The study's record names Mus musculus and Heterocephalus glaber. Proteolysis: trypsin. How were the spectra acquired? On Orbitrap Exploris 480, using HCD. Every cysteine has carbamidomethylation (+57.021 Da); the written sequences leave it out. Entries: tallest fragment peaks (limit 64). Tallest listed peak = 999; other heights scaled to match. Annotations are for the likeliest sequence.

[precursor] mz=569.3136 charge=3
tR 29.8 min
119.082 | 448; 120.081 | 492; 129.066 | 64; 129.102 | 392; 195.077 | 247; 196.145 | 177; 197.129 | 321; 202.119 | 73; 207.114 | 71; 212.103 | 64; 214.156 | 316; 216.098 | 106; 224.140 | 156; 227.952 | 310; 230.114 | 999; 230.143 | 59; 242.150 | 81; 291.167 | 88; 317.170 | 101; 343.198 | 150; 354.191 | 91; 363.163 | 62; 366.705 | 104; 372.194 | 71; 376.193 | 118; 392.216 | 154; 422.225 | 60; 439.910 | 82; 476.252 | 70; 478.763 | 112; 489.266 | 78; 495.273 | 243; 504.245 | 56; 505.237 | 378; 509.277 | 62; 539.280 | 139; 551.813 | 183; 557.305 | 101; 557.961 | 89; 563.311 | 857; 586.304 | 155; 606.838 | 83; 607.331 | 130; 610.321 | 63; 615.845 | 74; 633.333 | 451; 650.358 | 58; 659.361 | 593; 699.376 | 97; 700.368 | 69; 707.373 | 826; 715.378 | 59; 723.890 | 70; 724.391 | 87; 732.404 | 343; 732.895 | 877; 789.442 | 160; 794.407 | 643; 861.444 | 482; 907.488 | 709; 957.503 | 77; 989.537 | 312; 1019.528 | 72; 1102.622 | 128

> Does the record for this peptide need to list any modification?
None to report.

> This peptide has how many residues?
The peptide is 14 residues long.

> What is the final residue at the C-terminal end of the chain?
Arginine (R)

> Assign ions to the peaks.
y(3) +NSR at 376.193, y(4) +E at 505.237, y(5) +K at 633.333, y(5)^2+ at 317.170, y(6) +V at 732.404, y(6)^2+ at 366.705, y(7) +E at 861.444, y(8) +K at 989.537, y(8)^2+ at 495.273, y(9) +I at 1102.622, y(9)^2+ at 551.813, y(10)^2+ +Q at 615.845, y(11)^2+ +S at 659.361, y(11)^3+ at 439.910, y(12)^2+ +F at 732.895, y(13)^2+ +L at 789.442, b(2) +QL at 242.150, b(4) +FS at 476.252, y(6)-17 at 715.378, y(7)-18^2+ at 422.225, y(10)-18^2+ at 606.838, y(10)-17^2+ at 607.331, y(11)-18^2+ at 650.358, y(12)-18^2+ at 723.890, b(2)-18 at 224.140, b(3)-17 at 372.194, b(5)-18 at 586.304, b(6)-17 at 700.368, b(8)-17 at 957.503, b(8)-18^2+ at 478.763, a(2) at 214.156, p-18^3+ at 563.311, internal SQ at 216.098, immonium F at 120.081, y(12)-18^2+ 13C at 724.391

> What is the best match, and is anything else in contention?
QLFSQIKEVKENSR (99%)